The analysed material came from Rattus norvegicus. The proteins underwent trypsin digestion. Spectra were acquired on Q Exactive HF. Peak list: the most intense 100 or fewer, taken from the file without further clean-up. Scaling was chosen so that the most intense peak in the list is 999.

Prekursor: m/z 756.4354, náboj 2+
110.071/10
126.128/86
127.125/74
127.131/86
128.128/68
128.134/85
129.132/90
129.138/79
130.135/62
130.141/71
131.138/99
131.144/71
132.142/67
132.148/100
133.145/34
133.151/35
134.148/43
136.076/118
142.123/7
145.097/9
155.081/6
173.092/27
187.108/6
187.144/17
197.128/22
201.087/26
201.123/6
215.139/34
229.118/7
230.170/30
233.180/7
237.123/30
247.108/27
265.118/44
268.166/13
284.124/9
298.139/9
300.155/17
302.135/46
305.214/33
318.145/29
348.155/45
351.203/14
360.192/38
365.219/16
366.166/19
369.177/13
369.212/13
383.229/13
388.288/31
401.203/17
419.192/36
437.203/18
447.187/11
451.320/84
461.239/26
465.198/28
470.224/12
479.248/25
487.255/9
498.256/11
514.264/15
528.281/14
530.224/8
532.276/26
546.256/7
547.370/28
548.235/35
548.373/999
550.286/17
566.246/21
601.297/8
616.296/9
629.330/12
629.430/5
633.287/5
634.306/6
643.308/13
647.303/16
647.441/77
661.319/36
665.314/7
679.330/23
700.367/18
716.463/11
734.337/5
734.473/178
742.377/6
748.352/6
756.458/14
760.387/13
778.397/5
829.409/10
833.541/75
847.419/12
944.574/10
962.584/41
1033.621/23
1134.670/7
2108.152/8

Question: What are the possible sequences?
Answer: LTYTAEVSVPK(tmtpro)
Probability: 99%

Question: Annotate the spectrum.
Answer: [(451.320, "y1"), (548.373, "y2"), (647.441, "y3"), (734.473, "y4"), (833.541, "y5"), (962.584, "y6"), (1033.621, "y7"), (1134.670, "y8"), (215.139, "b2"), (479.248, "b4"), (550.286, "b5"), (679.330, "b6"), (778.397, "b7"), (629.430, "y3-H2O"), (716.463, "y4-H2O"), (944.574, "y6-H2O"), (197.128, "b2-H2O"), (360.192, "b3-H2O"), (461.239, "b4-H2O"), (532.276, "b5-H2O"), (661.319, "b6-H2O"), (760.387, "b7-H2O"), (847.419, "b8-H2O"), (187.144, "a2"), (145.097, "internal-TA-CO"), (155.081, "internal-TA-H2O"), (173.092, "internal-TA"), (187.108, "internal-VS"), (201.087, "internal-AE"), (201.123, "internal-EV-CO"), (229.118, "internal-EV"), (237.123, "internal-TY-CO"), (247.108, "internal-TY-H2O"), (265.118, "internal-TY"), (284.124, "internal-TAE-H2O"), (300.155, "internal-AEV"), (302.135, "internal-TAE"), (348.155, "internal-TYT-H2O"), (366.166, "internal-TYT"), (383.229, "internal-VSVP"), (401.203, "internal-TAEV"), (437.203, "internal-TYTA"), (465.198, "internal-YTAE"), (136.076, "Y immonium"), (305.214, "tag ion"), (126.128, "reporter ion"), (127.125, "reporter ion"), (127.131, "reporter ion"), (128.128, "reporter ion"), (128.134, "reporter ion"), (129.132, "reporter ion"), (129.138, "reporter ion"), (130.135, "reporter ion"), (130.141, "reporter ion"), (131.138, "reporter ion"), (131.144, "reporter ion"), (132.142, "reporter ion"), (132.148, "reporter ion"), (133.145, "reporter ion"), (133.151, "reporter ion"), (134.148, "reporter ion")]